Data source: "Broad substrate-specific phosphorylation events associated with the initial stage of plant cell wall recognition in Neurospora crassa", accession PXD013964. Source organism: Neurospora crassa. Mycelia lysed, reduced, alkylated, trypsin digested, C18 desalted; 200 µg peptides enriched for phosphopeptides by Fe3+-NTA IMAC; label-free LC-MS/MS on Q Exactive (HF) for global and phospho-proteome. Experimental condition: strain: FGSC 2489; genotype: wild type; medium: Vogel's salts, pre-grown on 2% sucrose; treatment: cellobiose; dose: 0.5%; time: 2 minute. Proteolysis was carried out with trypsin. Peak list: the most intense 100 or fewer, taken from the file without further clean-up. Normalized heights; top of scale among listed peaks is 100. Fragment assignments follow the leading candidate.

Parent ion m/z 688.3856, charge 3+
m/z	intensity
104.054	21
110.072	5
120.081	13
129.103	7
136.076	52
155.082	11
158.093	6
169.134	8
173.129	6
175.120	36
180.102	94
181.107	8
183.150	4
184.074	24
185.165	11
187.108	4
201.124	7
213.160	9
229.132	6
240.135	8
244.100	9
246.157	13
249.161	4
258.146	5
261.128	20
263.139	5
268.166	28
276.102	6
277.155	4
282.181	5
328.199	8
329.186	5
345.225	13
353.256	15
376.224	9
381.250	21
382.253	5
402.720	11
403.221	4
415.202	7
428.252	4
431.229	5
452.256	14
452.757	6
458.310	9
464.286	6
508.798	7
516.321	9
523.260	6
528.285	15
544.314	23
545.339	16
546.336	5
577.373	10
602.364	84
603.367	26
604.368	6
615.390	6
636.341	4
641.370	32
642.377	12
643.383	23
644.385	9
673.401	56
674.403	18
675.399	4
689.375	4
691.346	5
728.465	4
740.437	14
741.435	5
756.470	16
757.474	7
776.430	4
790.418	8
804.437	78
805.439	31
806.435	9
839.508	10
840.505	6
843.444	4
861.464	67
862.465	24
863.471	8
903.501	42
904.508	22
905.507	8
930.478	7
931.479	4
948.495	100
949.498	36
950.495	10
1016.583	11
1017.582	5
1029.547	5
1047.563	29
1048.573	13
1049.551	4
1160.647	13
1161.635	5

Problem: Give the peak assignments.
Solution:
- 175.120: y_1+ +R
- 246.157: y_2+ +A
- 345.225: y_3+ +V
- 458.310: y_4+ +I
- 545.339: y_5+ +S
- 602.364: y_6+ +G
- 673.401: y_7+ +A
- 402.720: y_8++ +M
- 861.464: y_9+ +G
- 431.229: y_9++
- 948.495: y_10+ +S
- 1047.563: y_11+ +V
- 1160.647: y_12+ +L
- 261.128: b_2+ +LM[Oxidation]
- 415.202: b_4+ +PG
- 528.285: b_5+ +L
- 641.370: b_6+ +I
- 804.437: b_7+ +Y
- 903.501: b_8+ +V
- 1016.583: b_9+ +L
- 158.093: y_1-NH3+
- 229.132: y_2-NH3+
- 328.199: y_3-NH3+
- 843.444: y_9-H2O+
- 930.478: y_10-H2O+
- 1029.547: y_11-H2O+
- 464.286: b_5-CH4SO+
- 577.373: b_6-CH4SO+
- 740.437: b_7-CH4SO+
- 839.508: b_8-CH4SO+
- 155.082: internal-PG
- 173.129: internal-SI-CO
- 185.165: internal-VL-CO
- 187.108: internal-VS
- 201.124: internal-SI
- 213.160: internal-VL
- 240.135: internal-GSI-H2O
- 249.161: internal-IY-CO
- 258.146: internal-GSI
- 263.139: internal-YV
- 268.166: internal-PGL
- 276.102: internal-SGM
- 277.155: internal-IY
- 376.224: internal-IYV
- 381.250: internal-PGLI
- 544.314: internal-PGLIY
- 643.383: internal-PGLIYV
- 104.054: imm. M
- 136.076: imm. Y
- 382.253: internal-PGLI isotope
- 403.221: y_8++ isotope
- 603.367: y_6+ isotope
- 604.368: y_6+ 2nd isotope
- 642.377: b_6+ isotope
- 644.385: internal-PGLIYV isotope
- 674.403: y_7+ isotope
- 741.435: b_7-CH4SO+ isotope
- 805.439: b_7+ isotope
- 806.435: b_7+ 2nd isotope
- 840.505: b_8-CH4SO+ isotope
- 862.465: y_9+ isotope
- 863.471: y_9+ 2nd isotope
- 904.508: b_8+ isotope
- 905.507: b_8+ 2nd isotope
- 931.479: y_10-H2O+ isotope
- 949.498: y_10+ isotope
- 950.495: y_10+ 2nd isotope
- 1017.582: b_9+ isotope
- 1048.573: y_11+ isotope

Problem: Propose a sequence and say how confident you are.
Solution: LM[Oxidation]PGLIYVLVSGMAGSIVAR (99%)

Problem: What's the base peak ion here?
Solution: You are looking at y_10+ at m/z 948.495, which corresponds to the last 10 residues (SGMAGSIVAR), charge 1+.

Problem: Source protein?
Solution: MICOS complex subunit (NCU02064, Q7SEZ9), residues 169 to 188.

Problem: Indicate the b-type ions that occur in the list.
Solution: b2, b4, b5, b6, b7, b8 and b9.

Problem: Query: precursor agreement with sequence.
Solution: By calculation the m/z is 688.3846, which means an error of +1.5 ppm.